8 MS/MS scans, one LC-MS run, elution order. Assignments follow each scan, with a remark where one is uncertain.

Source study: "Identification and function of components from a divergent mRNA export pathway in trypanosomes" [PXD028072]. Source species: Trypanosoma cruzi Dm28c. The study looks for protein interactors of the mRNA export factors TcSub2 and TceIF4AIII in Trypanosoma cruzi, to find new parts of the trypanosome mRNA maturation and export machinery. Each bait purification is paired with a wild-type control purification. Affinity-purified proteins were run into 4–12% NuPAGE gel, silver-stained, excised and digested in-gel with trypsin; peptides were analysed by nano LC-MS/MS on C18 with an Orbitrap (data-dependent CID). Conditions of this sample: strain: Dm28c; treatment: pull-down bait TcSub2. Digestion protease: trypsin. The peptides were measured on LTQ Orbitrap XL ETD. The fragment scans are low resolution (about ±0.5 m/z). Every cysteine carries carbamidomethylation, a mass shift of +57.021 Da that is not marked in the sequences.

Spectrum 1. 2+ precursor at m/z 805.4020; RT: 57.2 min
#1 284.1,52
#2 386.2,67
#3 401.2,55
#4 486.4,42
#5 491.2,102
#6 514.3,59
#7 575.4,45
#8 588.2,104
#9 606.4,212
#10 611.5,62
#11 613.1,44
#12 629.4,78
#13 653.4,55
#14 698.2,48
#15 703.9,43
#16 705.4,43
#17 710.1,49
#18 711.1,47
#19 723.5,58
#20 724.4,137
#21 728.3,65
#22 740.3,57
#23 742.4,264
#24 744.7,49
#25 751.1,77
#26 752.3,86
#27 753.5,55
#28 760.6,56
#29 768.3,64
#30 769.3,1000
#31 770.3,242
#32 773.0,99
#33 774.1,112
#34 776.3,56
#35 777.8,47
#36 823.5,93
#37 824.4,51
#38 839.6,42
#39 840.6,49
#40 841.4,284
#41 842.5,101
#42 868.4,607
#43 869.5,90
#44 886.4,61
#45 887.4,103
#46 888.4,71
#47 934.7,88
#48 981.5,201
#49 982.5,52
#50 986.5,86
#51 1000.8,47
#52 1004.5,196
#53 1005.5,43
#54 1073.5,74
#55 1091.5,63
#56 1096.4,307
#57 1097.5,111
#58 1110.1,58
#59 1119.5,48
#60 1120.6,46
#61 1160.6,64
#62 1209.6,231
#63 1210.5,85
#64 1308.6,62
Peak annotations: 491.2 [y4+] | 606.4 [y5+] | 769.3 [y6+] | 868.4 [y7+] | 981.5 [y8+] | 1096.4 [y9+] | 1209.6 [y10+] | 1308.6 [y11+] | 401.2 [b4+] | 514.3 [b5+] | 629.4 [b6+] | 742.4 [b7+] | 841.4 [b8+] | 1004.5 [b9+] | 1119.5 [b10+] | 386.2 [y3-H2O+] | 588.2 [y5-H2O+] | 752.3 [y6-NH3+] | 284.1 [b3-H2O+] | 724.4 [b7-H2O+] | 823.5 [b8-H2O+] | 986.5 [b9-H2O+] | 486.4 [a5+] | 1091.5 [a10+] | 770.3 [y6+ isotope] | 824.4 [b8-H2O+ isotope] | 842.5 [b8+ isotope] | 869.5 [y7+ isotope] | 982.5 [y8+ isotope] | 1005.5 [b9+ isotope] | 1097.5 [y9+ isotope] | 1210.5 [y10+ isotope]
Candidate: ATEVLDLVYS(fo)SEQK, 0.45; alternatively ATEVLDLVYSS(fo)EQK, 0.40
Positional isomers that this scan does not fully resolve.
Protein match: Importin N-terminal domain-containing protein (TCDM_07317, V5BAA2)

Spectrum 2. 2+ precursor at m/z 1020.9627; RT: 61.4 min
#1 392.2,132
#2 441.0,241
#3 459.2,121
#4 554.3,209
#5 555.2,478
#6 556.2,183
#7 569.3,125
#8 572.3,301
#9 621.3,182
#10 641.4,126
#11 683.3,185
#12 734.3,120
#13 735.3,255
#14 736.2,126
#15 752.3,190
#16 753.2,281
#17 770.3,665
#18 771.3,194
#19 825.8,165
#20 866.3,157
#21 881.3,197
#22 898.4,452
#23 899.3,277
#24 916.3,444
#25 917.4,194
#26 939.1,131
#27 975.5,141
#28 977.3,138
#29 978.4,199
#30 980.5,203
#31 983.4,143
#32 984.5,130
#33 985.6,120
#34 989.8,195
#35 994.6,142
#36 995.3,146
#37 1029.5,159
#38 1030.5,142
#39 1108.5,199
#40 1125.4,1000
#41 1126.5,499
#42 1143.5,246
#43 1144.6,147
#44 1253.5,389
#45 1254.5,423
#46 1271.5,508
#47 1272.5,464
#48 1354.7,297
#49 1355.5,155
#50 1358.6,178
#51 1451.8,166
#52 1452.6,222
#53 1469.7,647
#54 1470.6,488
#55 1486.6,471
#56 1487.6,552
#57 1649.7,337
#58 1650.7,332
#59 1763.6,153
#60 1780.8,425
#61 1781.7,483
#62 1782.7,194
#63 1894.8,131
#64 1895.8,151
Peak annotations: 392.2 [y3+] | 555.2 [y4+] | 683.3 [y5+] | 770.3 [y6+] | 898.4 [y7+] | 1125.4 [y9+] | 1253.5 [y10+] | 1354.7 [y11+] | 1469.7 [y12+] | 459.2 [b4+] | 572.3 [b5+] | 916.3 [b8+] | 1029.5 [b9+] | 1143.5 [b10+] | 1271.5 [b11+] | 1358.6 [b12+] | 1486.6 [b13+] | 1649.7 [b14+] | 1780.8 [b15+] | 1894.8 [b16+] | 752.3 [y6-H2O+] | 753.2 [y6-NH3+] | 881.3 [y7-NH3+] | 995.3 [y8-NH3+] | 1108.5 [y9-NH3+] | 1452.6 [y12-NH3+] | 554.3 [b5-H2O+] | 1254.5 [b11-NH3+] | 556.2 [y4+ isotope] | 771.3 [y6+ isotope] | 899.3 [y7+ isotope] | 917.4 [b8+ isotope] | 1126.5 [y9+ isotope] | 1144.6 [b10+ isotope] | 1272.5 [b11+ isotope] | 1355.5 [y11+ isotope] | 1470.6 [y12+ isotope] | 1650.7 [b14+ isotope] | 1781.7 [b15+ isotope] | 1895.8 [b16+ isotope]
Candidate: ELTDIS(fo)TQLNQSQYMNQ, 0.60; alternatively ELTDIST(fo)QLNQSQYMNQ, 0.30
Positional isomers that this scan does not fully resolve.
Protein match: RNA helicase (TCDM_04204, V5B1V6)

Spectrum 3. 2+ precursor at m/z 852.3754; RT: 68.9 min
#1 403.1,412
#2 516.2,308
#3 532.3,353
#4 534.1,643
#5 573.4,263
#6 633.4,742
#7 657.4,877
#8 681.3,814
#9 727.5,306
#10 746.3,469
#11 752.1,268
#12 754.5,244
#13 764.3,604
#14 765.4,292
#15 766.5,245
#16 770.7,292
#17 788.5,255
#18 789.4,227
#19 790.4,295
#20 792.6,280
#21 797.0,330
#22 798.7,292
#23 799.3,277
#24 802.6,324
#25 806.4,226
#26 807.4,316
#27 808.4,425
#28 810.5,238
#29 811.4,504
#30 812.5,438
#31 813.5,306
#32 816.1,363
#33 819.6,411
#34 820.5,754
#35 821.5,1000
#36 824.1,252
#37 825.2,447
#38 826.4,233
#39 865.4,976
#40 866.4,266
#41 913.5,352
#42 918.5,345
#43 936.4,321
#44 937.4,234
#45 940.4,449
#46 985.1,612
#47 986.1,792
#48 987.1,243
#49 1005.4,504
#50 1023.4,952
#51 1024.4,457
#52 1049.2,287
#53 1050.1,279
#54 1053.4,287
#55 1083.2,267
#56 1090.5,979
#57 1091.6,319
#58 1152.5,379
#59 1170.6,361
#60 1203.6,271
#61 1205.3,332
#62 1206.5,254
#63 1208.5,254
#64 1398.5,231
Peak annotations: 532.3 [y4+] | 633.4 [y5+] | 764.3 [y6+] | 865.4 [y7+] | 936.4 [y8+] | 1023.4 [y9+] | 1170.6 [y10+] | 403.1 [b3+] | 534.1 [b4+] | 681.3 [b5+] | 940.4 [b8+] | 516.2 [b4-H2O+] | 1053.4 [b9-H2O+] | 1398.5 [b12-H2O+] | 765.4 [y6+ isotope] | 866.4 [y7+ isotope] | 937.4 [y8+ isotope] | 1024.4 [y9+ isotope]
Candidate: (fo)-QVM(ox)MFSATMTDELR, 0.80; alternatively (fo)-QVMM(ox)FSATMTDELR, 0.10
Positional isomers that this scan does not fully resolve.
Protein match: RNA helicase (TCDM_04204, V5B1V6)

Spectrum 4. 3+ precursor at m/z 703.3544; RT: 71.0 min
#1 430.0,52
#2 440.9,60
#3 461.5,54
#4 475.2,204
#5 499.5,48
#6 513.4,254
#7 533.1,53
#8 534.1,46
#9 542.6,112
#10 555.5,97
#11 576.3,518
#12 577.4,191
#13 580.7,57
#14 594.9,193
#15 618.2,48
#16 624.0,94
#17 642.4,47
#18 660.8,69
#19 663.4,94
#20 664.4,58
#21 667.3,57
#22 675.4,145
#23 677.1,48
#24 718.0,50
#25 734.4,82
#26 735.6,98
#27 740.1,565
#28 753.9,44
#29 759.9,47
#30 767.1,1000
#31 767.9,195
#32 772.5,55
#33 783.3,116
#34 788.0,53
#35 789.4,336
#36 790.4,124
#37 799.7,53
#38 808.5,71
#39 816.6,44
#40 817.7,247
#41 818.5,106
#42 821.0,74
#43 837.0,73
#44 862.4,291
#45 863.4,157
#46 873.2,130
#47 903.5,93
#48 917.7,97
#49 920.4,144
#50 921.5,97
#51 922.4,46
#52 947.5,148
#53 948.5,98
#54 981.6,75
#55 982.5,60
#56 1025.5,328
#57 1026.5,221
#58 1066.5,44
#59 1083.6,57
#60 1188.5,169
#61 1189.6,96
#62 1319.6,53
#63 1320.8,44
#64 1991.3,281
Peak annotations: 475.2 [y4+] | 576.3 [y5+] | 675.4 [y6+] | 789.4 [y7+] | 920.4 [y8+] | 1083.6 [y9+] | 542.6 [y9++] | 624.0 [y10++] | 663.4 [b6+] | 734.4 [b7+] | 862.4 [b8+] | 1025.5 [b9+] | 513.4 [b9++] | 1188.5 [b10+] | 594.9 [b10++] | 1319.6 [b11+] | 767.1 [b13++] | 817.7 [b14++] | 917.7 [b16++] | 981.6 [b17++] | 903.5 [y8-NH3+] | 1066.5 [y9-NH3+] | 873.2 [b15-H2O++] | 577.4 [y5+ isotope] | 790.4 [y7+ isotope] | 863.4 [b8+ isotope] | 921.5 [y8+ isotope] | 1026.5 [b9+ isotope] | 1189.6 [b10+ isotope] | 1320.8 [b11+ isotope]
Candidate: (fo)-LTLHGLAQYYMNVTEAQK, 0.25; alternatively LT(fo)LHGLAQYYMNVTEAQK, 0.25
Positional isomers that this scan does not fully resolve.

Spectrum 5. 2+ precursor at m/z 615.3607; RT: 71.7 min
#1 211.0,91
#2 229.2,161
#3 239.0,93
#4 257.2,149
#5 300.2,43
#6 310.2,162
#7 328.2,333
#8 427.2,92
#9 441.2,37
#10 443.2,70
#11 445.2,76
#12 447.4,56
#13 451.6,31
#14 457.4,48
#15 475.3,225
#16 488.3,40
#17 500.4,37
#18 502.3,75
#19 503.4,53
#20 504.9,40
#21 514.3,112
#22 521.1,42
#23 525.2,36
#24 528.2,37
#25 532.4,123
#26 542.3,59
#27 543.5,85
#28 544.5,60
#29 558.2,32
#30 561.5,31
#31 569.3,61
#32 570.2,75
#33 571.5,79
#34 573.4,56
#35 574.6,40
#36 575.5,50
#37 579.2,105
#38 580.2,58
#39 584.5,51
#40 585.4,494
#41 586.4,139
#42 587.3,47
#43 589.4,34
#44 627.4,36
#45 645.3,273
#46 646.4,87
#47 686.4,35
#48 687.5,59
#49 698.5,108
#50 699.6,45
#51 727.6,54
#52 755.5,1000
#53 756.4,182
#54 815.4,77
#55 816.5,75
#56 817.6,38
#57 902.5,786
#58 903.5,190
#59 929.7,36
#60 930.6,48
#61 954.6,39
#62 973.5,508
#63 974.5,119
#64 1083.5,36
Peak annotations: 488.3 [y4+] | 585.4 [y5+] | 698.5 [y6+] | 755.5 [y7+] | 902.5 [y8+] | 973.5 [y9+] | 257.2 [b2+] | 328.2 [b3+] | 475.3 [b4+] | 532.4 [b5+] | 645.3 [b6+] | 954.6 [b9+] | 1083.5 [b10+] | 310.2 [b3-H2O+] | 457.4 [b4-H2O+] | 514.3 [b5-H2O+] | 627.4 [b6-H2O+] | 229.2 [a2+] | 300.2 [a3+] | 447.4 [a4+] | 586.4 [y5+ isotope] | 646.4 [b6+ isotope] | 699.6 [y6+ isotope] | 756.4 [y7+ isotope] | 903.5 [y8+ isotope] | 974.5 [y9+ isotope]
Candidate: (ac)-TLAFGIPIVEK, 0.75

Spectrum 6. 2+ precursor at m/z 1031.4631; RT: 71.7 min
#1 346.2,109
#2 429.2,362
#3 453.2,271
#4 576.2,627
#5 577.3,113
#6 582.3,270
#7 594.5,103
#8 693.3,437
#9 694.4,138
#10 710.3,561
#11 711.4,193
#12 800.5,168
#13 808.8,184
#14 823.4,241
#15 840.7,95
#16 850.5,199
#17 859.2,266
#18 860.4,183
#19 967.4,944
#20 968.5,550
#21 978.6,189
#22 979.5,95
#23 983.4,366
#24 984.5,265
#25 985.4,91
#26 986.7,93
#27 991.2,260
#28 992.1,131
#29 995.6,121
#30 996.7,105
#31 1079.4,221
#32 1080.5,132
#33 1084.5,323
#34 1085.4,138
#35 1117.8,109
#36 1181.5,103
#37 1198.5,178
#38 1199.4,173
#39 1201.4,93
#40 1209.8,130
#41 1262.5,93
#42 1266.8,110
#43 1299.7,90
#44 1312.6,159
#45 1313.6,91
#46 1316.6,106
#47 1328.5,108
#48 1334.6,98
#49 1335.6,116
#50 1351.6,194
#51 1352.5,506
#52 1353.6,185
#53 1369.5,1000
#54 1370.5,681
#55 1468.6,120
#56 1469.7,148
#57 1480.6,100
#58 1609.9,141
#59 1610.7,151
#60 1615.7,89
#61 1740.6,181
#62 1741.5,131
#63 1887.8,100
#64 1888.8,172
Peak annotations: 453.2 [y3+] | 582.3 [y4+] | 710.3 [y5+] | 823.4 [y6+] | 983.4 [y7+] | 1084.5 [y8+] | 1198.5 [y9+] | 1312.6 [y10+] | 1369.5 [y11+] | 1468.6 [y12+] | 1615.7 [y13+] | 808.8 [y13++] | 346.2 [b3+] | 693.3 [b6+] | 1079.4 [b10+] | 1352.5 [b12+] | 1480.6 [b13+] | 1740.6 [b15+] | 1887.8 [b16+] | 1181.5 [y9-NH3+] | 1351.6 [y11-H2O+] | 429.2 [b4-H2O+] | 576.2 [b5-H2O+] | 1334.6 [b12-H2O+] | 1335.6 [b12-NH3+] | 577.3 [b5-H2O+ isotope] | 694.4 [b6+ isotope] | 711.4 [y5+ isotope] | 984.5 [y7+ isotope] | 1080.5 [b10+ isotope] | 1085.4 [y8+ isotope] | 1313.6 [y10+ isotope] | 1353.6 [b12+ isotope] | 1370.5 [y11+ isotope] | 1741.5 [b15+ isotope]
Candidate: (fo)-M(ox)AVTFVGNNTCIQEMFR, 0.90
Chemical formula: C87H136N24O28S3
Mass error: -0.1 ppm
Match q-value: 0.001
Stretches of unproven order: M1-V3

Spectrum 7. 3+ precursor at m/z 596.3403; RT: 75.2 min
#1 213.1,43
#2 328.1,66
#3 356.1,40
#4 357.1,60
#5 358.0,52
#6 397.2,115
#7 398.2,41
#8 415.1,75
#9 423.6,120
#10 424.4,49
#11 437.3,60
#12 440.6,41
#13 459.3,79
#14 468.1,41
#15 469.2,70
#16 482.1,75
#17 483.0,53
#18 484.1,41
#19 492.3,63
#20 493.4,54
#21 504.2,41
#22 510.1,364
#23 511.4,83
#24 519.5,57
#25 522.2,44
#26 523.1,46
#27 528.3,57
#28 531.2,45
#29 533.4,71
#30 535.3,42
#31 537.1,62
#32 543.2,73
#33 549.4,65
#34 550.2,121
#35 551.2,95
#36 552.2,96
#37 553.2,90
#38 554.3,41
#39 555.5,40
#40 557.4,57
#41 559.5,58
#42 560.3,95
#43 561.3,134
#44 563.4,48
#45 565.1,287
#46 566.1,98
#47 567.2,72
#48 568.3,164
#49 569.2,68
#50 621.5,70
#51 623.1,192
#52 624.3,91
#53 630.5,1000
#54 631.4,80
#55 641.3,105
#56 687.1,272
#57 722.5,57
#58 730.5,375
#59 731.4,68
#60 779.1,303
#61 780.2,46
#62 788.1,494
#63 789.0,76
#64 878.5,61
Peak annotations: 543.2 [y5+] | 459.3 [y8++] | 510.1 [y9++] | 630.5 [y11++] | 687.1 [y12++] | 730.5 [y13++] | 788.1 [y14++] | 213.1 [b2+] | 328.1 [b3+] | 415.1 [b4+] | 528.3 [b5+] | 641.3 [b6+] | 623.1 [b11++] | 565.1 [y10-H2O++] | 779.1 [y14-H2O++] | 397.2 [b4-H2O+] | 398.2 [b4-H2O+ isotope]
Candidate: (fo)-ALDSLIQTAFRPVVTK, 0.75

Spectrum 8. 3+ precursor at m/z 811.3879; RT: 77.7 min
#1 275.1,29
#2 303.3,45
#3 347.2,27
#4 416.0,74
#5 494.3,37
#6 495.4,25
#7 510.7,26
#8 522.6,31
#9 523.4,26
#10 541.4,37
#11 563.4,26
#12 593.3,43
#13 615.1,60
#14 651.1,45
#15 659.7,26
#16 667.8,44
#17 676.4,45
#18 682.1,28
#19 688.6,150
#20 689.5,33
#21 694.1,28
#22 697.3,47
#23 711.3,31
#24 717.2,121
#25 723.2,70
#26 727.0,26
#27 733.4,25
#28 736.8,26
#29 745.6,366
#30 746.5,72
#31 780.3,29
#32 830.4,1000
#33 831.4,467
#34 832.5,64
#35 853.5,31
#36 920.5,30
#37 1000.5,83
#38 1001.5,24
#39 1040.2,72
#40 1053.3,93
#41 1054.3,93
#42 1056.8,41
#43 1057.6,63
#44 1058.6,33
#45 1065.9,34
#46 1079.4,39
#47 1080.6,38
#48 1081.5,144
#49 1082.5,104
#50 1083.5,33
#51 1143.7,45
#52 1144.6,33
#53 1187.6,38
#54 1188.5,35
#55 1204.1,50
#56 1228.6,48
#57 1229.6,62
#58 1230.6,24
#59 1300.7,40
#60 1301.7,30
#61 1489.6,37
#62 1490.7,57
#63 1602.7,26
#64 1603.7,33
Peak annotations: 733.4 [y6+] | 830.4 [y7+] | 1000.5 [y9+] | 1057.6 [y10+] | 676.4 [y12++] | 303.3 [b2+] | 563.4 [b4+] | 723.2 [b5+] | 1081.5 [b9+] | 1228.6 [b10+] | 688.6 [b11++] | 1489.6 [b13+] | 745.6 [b13++] | 1602.7 [b14+] | 1143.7 [b20++] | 275.1 [a2+] | 717.2 [b12++ or y13-H2O++] | 831.4 [y7+ isotope] | 1001.5 [y9+ isotope] | 1058.6 [y10+ isotope] | 1082.5 [b9+ isotope]
Candidate: (+26)-YLPYCTTGVFFGGIPEDENVK, 0.85
Mass error: +0.5 ppm
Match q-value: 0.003
Protein match: RNA helicase (TCDM_04204, V5B1V6)
Stretches of unproven order: Y1-L2, P3-Y4, T6-V9, E16-V20